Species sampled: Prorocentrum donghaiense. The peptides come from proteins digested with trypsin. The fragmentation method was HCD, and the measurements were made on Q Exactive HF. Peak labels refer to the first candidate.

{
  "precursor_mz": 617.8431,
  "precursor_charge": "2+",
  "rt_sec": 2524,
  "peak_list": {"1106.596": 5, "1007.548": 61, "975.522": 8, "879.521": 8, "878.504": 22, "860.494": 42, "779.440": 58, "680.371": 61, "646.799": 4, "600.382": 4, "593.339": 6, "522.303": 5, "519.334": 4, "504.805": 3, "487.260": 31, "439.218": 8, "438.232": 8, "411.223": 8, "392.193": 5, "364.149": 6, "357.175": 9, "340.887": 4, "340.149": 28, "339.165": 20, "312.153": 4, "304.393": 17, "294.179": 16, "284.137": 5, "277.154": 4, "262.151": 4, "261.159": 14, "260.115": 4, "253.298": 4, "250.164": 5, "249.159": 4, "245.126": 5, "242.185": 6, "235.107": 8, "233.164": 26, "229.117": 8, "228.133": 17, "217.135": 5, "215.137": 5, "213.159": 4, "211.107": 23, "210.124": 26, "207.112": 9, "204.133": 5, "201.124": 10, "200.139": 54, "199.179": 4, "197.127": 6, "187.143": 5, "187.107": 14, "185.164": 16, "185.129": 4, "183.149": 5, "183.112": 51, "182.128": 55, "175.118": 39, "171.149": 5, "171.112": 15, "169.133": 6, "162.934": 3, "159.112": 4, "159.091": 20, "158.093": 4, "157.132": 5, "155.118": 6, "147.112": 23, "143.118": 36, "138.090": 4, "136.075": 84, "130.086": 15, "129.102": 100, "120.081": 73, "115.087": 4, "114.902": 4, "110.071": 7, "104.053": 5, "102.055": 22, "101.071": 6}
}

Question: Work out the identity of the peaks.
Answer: a1 (101.071), imm. E (102.055), imm. F (120.081), int(AL-28) (157.132), y1-17 (158.093), int(VS-28) (159.112), y1 (175.118), int(AL) (185.129), int(VS) (187.107), a2 (200.139), int(VE-28) (201.124), int(FS-28) (207.112), b2-18 (210.124), b2-17 (211.107), b2 (228.133), int(VE) (229.117), int(LF-28) (233.164), int(FS) (235.107), y2-17 (245.126), int(LF) (261.159), y2 (262.151), b3-18 (339.165), b3-17 (340.149), b3 (357.175), y3-17 (392.193), b4-18 (438.232), b4-17 (439.218), y4 (522.303), y5 (593.339), y6 (680.371), y7 (779.440), y8-18 (860.494), y8 (878.504), y9 (1007.548)

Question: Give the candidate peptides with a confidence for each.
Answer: QVEVVSALFSR
ID confidence: secure
Other contenders: none

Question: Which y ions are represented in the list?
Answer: y1, y2, y4, y5, y6, y7, y8 and y9.

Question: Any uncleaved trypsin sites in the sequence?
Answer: It has none.